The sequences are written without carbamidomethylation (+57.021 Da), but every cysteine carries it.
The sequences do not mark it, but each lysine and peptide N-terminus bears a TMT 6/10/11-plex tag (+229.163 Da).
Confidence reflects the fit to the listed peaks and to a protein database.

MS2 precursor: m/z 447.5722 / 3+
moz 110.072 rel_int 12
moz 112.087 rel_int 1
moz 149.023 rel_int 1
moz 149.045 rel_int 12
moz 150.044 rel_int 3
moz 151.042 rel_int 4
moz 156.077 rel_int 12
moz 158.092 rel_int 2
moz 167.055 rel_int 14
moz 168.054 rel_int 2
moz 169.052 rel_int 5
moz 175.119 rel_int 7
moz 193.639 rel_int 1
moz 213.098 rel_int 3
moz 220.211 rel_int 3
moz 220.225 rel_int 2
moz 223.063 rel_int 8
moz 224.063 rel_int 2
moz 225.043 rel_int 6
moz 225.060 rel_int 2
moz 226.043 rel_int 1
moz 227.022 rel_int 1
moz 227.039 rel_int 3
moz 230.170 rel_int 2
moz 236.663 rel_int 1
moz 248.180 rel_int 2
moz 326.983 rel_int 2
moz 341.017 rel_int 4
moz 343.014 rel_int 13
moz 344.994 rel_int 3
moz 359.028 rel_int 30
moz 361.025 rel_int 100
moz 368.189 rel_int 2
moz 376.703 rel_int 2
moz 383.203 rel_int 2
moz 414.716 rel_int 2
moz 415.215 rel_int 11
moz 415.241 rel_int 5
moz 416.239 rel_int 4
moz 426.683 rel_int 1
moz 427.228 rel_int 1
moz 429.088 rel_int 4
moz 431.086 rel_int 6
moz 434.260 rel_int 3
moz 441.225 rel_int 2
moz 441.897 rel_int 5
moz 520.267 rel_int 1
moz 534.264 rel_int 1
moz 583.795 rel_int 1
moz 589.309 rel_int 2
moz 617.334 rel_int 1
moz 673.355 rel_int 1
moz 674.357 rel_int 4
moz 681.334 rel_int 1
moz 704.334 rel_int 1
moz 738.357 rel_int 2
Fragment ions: 175.119 is y1+ +R | 589.309 is y4+ +EWV | 704.334 is y5+ +D | 193.639 is b1++ +R | 376.703 is b4++ +NHD | 441.225 is b5++ +E | 534.264 is b6++ +W | 583.795 is b7++ +V | 158.092 is y1-NH3+ | 368.189 is b4-NH3++ | 441.897 is parent-NH3+++ | 110.072 is Imm-H | 112.087 is Imm-R-NH3 | 230.170 is intact tag
Likeliest peptide: RNHDEWVR
How sure: fairly high, 90%
Alternative assignments: none
Chemical formula: C55[13C]4H90N19[15N]O16
Intensity explained: 13%
Bond coverage: 6 of 7
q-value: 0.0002
Source protein: FAD-binding protein (DQK91_10490, A0A6P1ZFW2)
Residues: 387-394
Species: Oceanidesulfovibrio marinus
Precursor neutral mass: 1339.695 Da
Residues the ladder does not order: N2-H3

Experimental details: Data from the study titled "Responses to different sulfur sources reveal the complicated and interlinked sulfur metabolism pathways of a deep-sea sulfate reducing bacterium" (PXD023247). This sample is of Oceanidesulfovibrio marinus origin. Sample conditions: run type: fraction series; strain: CS1; material: cells. The protease used was trypsin. Instrument used: Q Exactive Plus. Fragmentation used: HCD.